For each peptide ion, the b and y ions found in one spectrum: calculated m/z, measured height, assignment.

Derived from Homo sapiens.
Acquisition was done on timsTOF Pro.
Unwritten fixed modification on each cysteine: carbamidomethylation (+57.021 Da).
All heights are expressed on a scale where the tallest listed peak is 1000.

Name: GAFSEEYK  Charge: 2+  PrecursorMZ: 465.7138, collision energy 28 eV
310.176 495 y(2) / 439.219 296 y(3) / 568.261 460 y(4) / 655.293 870 y(5) / 802.362 1000 y(6)

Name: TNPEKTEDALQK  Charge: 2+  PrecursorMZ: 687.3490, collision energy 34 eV
388.255 1000 y(3) / 574.320 741 y(5) / 671.336 839 b(6) / 703.362 901 y(6) / 804.410 827 y(7) / 915.405 938 b(8) / 932.505 864 y(8) / 986.443 729 b(9) / 1099.527 629 b(10) / 1158.600 901 y(10)

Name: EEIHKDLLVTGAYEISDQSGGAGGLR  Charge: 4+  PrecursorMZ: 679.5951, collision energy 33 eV
402.246 449 y(4) / 530.305 572 y(6) / 587.326 957 y(7) / 589.824 797 b(10)++ / 618.335 362 b(11)++ / 653.854 768 b(12)++ / 674.358 1000 y(8) / 735.385 790 b(13)++ / 752.357 703 b(6) / 799.907 826 b(14)++
802.417 703 y(9) / 917.444 529 y(10) / 957.478 877 b(17)++ / 978.525 457 b(8) / 1004.476 377 y(11) / 1077.594 623 b(9) / 1178.642 167 b(10) / 1306.700 398 b(12)

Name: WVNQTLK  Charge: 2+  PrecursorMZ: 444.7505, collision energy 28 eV
260.197 205 y(2) / 286.155 187 b(2) / 361.245 119 y(3) / 400.198 171 b(3) / 489.303 217 y(4) / 528.257 130 b(4) / 603.346 1000 y(5) / 629.304 155 b(5) / 702.414 875 y(6)

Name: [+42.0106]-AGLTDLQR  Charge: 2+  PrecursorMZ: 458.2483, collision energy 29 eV
385.208 56 b(4) / 416.262 297 y(3) / 531.289 151 y(4) / 632.336 1000 y(5) / 745.420 169 y(6) / 802.442 528 y(7)

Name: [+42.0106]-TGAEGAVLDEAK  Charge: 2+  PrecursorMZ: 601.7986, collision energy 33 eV
272.124 363 b(3) / 347.193 665 y(3) / 462.219 1000 y(4) / 529.225 571 b(6) / 575.304 330 y(5) / 802.430 692 y(8) / 856.405 319 b(9) / 1002.510 396 y(10)

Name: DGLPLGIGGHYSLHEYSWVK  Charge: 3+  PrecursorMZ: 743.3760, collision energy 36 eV
286.140 781 b(3) / 574.790 755 y(9)++ / 682.356 428 y(5) / 753.362 816 y(12)++ / 781.873 587 y(13)++ / 811.398 515 y(6) / 838.415 1000 y(14)++ / 866.926 495 y(15)++ / 923.468 852 y(16)++ / 948.457 219 y(7)
971.994 485 y(17)++ / 1061.542 556 y(8) / 1148.573 362 y(9) / 1280.663 347 b(13)